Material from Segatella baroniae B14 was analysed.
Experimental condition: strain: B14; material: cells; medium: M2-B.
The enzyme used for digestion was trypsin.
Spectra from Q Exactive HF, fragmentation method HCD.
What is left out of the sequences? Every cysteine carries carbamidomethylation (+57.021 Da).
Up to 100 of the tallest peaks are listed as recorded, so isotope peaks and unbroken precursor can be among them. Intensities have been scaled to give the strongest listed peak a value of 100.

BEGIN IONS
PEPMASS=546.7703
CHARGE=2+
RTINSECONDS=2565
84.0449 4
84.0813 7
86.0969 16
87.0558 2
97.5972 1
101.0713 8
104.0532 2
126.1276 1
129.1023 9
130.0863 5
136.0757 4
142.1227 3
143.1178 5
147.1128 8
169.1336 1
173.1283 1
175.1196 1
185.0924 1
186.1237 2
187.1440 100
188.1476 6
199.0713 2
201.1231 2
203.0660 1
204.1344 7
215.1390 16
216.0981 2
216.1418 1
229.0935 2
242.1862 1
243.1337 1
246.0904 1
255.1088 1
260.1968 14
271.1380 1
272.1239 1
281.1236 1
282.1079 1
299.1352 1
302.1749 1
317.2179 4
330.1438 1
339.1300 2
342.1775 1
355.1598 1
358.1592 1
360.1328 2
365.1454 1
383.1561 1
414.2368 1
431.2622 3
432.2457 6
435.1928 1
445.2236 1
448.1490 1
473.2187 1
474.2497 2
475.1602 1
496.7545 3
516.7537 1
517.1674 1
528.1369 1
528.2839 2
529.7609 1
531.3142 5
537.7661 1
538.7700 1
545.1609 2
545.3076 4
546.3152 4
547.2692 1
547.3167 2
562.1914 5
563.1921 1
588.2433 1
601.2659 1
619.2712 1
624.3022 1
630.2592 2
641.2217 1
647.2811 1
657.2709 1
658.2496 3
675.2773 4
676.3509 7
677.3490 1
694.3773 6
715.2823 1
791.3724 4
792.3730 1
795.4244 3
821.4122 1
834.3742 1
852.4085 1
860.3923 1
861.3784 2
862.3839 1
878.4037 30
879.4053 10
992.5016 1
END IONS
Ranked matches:
1. TLSDMNNIGK (confident, 99%)
Elemental formula: C44H77N13O17S; Precursor error: -1.9 ppm; Bonds covered: 7 of 9; Protein: Uncharacterized protein (PBR_0995, D8DXE7); Residues: 22-31; Protein's organism: Segatella baroniae; Neutral mass: 1091.526 Da
What each peak is: 84.08 immonium K-NH3, 86.10 immonium L/I, 87.06 immonium N, 104.05 immonium M, 129.10 y1-H2O, 130.09 y1-NH3, 147.11 y1, 173.13 LS-CO internal, 186.12 y2-H2O, 187.14 a2, 188.15 a2 13C, 201.12 LS internal, 203.07 SD internal, 204.13 y2, 215.14 b2, 216.14 b2 13C, 229.09 NN internal, 246.09 MN internal, 302.17 b3, 317.22 y3, 342.18 NNI internal, 360.13 MNN internal, 414.24 y4-NH3, 431.26 y4, 448.15 SDMN internal, 473.22 MNNI internal, 475.16 DMNN internal, 537.77 precursor-H2O++, 676.35 y6, 677.35 y6 13C, 791.37 y7, 792.37 y7 13C, 860.39 y8-H2O, 861.38 y8-NH3, 862.38 y8-NH3 13C, 878.40 y8, 879.41 y8 13C